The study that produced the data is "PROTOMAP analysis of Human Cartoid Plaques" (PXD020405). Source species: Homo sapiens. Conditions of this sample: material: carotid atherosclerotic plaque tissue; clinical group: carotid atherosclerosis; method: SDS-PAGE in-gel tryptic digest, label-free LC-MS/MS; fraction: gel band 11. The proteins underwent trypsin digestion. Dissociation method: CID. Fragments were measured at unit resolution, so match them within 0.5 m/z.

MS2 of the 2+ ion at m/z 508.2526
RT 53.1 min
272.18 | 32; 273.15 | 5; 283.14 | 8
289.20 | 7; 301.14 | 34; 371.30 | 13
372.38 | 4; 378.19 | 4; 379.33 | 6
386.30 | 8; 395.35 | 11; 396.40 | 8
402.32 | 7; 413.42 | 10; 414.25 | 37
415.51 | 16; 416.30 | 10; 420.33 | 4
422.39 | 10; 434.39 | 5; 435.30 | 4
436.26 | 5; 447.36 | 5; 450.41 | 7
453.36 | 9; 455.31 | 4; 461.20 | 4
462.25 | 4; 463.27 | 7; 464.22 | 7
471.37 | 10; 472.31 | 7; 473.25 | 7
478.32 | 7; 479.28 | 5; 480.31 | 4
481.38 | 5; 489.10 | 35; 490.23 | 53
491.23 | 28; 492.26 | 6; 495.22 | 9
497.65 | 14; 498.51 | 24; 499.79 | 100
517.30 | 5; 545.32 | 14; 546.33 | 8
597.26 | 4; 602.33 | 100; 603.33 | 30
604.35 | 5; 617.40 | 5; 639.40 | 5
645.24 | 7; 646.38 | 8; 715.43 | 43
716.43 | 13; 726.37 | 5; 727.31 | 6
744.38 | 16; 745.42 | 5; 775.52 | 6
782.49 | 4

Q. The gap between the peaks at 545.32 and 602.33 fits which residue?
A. The two peaks differ by 57.01; this matches glycine (G), residue mass 57.02.

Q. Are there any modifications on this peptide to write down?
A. Affirmative: propionamide on C6.

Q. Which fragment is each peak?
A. y2 (272.18); y3 (371.30); y4 (545.32); y5 (602.33); y6 (715.43); y7(2+) (422.39); b3 (301.14); b4 (414.25); b5 (471.37); b6 (645.24); b7 (744.38); b3-H2O (283.14); b7-H2O (726.37); b7-NH3 (727.31); y3 isotope (372.38); y5 isotope (603.33); y6 isotope (716.43); b7 isotope (745.42)

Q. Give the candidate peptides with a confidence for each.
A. DGQIGC(pam)VPR, probability 90%

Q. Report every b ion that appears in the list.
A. b3, b4, b5, b6 and b7.

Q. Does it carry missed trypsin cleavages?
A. No missed sites.

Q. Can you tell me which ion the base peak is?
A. m/z 602.33 is assigned as y5, that is, the last 5 residues (GCVPR), charge 1+.